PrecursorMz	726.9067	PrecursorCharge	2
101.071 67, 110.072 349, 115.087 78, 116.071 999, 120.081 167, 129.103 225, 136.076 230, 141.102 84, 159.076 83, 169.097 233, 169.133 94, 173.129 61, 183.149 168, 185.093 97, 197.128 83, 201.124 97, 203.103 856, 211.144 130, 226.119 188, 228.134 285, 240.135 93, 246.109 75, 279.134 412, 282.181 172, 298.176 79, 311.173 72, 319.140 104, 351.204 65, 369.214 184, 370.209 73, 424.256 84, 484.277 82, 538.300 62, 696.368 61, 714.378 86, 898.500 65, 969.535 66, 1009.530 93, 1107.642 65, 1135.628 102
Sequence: SASLGAQVIAAPAISP (90%)
Modifications: none | Molecular formula: C64H109N17O21 | Mass error: +0.3 ppm | Explained intensity: 60% | Cleavages seen: 7 of 15 | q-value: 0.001 | Protein match: Uncharacterized protein (HERILL_LOCUS4005, A0A7R8UHS3) | Residues: 53-68 | Taxon: Hermetia illucens | Precursor neutral mass: 1451.799 Da | Order taken from the database: S1-A2, L4-V8, I9-A10, P12-I14
Interpreted peaks: 116.071 y1, 203.103 y2, 484.277 y5, 159.076 b2, 246.109 b3, 714.378 b8, 898.500 b10, 969.535 b11, 185.093 y2-18, 298.176 y3-18, 369.214 y4-18, 696.368 b8-18, 141.102 int. AP-28, 169.097 int. AP, 173.129 int. SL-28, 201.124 int. SL, 228.134 int. QV, 240.135 int. AAP, 282.181 int. PAI, 311.173 int. AAPA, 370.209 int. LGAQ, 101.071 imm(Q)

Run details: The biological material was derived from Hermetia illucens. The peptides were not produced by a protease digestion step. Mass spectrometer: Q Exactive HF-X. Fragmentation method: HCD.